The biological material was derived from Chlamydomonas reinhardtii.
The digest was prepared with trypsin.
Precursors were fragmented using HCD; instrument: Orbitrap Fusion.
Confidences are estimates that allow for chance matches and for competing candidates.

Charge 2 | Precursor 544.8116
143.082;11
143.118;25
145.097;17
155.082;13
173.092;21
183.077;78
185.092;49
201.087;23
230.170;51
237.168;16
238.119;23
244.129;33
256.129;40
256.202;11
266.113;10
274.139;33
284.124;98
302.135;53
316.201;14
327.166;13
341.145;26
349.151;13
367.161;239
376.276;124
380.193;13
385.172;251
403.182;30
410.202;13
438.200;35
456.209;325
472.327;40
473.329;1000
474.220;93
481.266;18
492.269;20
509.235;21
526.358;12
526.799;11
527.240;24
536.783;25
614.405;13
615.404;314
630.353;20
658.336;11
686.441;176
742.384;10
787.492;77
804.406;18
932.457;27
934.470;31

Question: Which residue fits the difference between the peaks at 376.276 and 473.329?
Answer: Peak-to-peak difference 97.053; matches proline (P), residue mass 97.053.

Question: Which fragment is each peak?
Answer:
ion	m/z
y2	473.33
b5-H2O	456.21
y4	615.40
b4-H2O	385.17
y5	686.44
y1	376.28
b3-H2O	284.12
b5	474.22
b2-H2O	183.08
y6	787.49
b3	302.14
cleaved tag	230.17
a3	274.14
int. TAA	244.13
b4	403.18
b2	201.09
a2	173.09
y3-H2O	526.36
int. AA	143.08

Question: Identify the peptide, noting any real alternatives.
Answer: [Acetyl]-SATTAAAPK[TMT6plex]
Est. probability: 0.99
Not ruled out: none

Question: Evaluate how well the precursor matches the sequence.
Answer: The error is +0.9 ppm relative to the theoretical m/z of 544.8111.

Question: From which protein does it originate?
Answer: Uncharacterized protein (CHLRE_02g105100v5, A0A2K3E2J5), residues 2 to 10.